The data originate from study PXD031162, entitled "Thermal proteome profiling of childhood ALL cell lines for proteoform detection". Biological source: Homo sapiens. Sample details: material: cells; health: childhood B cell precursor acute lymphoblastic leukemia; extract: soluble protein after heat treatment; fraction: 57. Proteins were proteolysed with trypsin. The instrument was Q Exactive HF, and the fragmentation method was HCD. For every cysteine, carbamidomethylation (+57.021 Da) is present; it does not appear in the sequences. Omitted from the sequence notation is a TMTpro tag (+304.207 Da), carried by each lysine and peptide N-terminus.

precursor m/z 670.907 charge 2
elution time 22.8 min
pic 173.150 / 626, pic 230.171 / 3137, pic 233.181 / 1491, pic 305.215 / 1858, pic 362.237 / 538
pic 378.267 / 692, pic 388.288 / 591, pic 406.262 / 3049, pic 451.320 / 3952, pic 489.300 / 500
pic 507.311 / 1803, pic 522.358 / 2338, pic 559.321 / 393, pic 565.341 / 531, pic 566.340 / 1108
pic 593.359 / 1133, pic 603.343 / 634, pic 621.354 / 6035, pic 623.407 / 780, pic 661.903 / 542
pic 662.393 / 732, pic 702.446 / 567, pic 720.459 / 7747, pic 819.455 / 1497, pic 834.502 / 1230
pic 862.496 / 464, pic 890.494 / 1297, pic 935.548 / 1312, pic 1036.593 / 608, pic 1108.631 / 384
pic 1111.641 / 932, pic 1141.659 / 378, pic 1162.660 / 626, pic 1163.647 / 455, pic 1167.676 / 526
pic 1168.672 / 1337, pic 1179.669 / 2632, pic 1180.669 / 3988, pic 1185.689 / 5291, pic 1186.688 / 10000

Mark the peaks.
305.22 whole tag; 378.27 a1; 406.26 b1; 451.32 y1; 489.30 b2-H2O; 507.31 b2; 522.36 y2; 593.36 a3; 603.34 b3-H2O; 621.35 b3; 623.41 y3; 661.90 precursor-H2O++; 662.39 precursor-NH3++; 702.45 y4-H2O; 720.46 y4; 819.46 b5; 834.50 y5; 862.50 a6; 890.49 b6; 935.55 y6

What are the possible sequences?
TTNPTAK
Estimated confidence: firm

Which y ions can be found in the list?
y1, y2, y3, y4, y5 and y6.

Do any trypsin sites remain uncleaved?
Zero missed sites.

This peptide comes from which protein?
Talin-1 (TLN1, Q9Y490), residues 1516 to 1522.

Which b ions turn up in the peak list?
b1, b2, b3, b5 and b6.